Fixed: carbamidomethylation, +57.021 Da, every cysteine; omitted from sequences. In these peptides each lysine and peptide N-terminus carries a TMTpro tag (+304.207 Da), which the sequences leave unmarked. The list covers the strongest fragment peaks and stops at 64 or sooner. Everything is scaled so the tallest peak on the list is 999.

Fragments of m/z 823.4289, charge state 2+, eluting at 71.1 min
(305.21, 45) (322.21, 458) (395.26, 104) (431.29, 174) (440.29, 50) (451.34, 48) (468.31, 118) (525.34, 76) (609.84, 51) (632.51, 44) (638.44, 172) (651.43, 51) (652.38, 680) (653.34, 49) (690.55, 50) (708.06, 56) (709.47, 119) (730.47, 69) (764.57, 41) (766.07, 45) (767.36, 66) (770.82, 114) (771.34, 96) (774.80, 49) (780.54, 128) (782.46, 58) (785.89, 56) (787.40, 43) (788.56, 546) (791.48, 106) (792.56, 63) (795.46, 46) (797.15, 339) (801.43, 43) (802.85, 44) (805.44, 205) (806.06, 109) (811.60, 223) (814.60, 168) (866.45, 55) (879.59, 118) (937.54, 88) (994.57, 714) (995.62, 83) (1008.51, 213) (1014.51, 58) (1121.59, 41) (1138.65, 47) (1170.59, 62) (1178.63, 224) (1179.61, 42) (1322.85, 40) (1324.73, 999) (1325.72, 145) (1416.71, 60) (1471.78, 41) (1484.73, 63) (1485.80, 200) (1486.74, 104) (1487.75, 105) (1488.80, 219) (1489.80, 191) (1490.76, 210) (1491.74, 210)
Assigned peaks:
1324.73  b11
994.57  b7
652.38  y6
322.21  y2
1178.63  y12
1008.51  y10
638.44  b3
814.60  prec-H2O++
1325.72  b11 isotope
780.54  b5
709.47  b4
468.31  b1
879.59  b6
937.54  y9
995.62  b7 isotope
525.34  b2
767.36  y7
866.45  y8
440.29  a1
653.34  y6 isotope
1138.65  b9
305.21  y2-NH3
1179.61  y12 isotope
1121.59  y11
1471.78  b12
Rank 1: YGIAAVDGSADFR
ID confidence: 99%
Other candidates: n/a
Modifications: only the fixed ones
Calculated mass: 1644.8432 Da
Precursor error: +0.0 ppm
Source protein: Arginase (KY5_6832, A0A291QJ67)
Organism: Streptomyces formicae
Measured neutral mass: 1644.843 Da
Residues whose order the peaks leave open: G8-S9, A10-D11

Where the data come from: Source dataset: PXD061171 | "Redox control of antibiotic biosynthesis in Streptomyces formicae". Source species: Streptomyces formicae. Conditions of this sample: material: whole-cell biomass; medium: SFM agar; time: 5 days growth. Cleaved with trypsin. These are CID spectra acquired on Orbitrap Eclipse. Fragment m/z values are accurate only to about 0.5.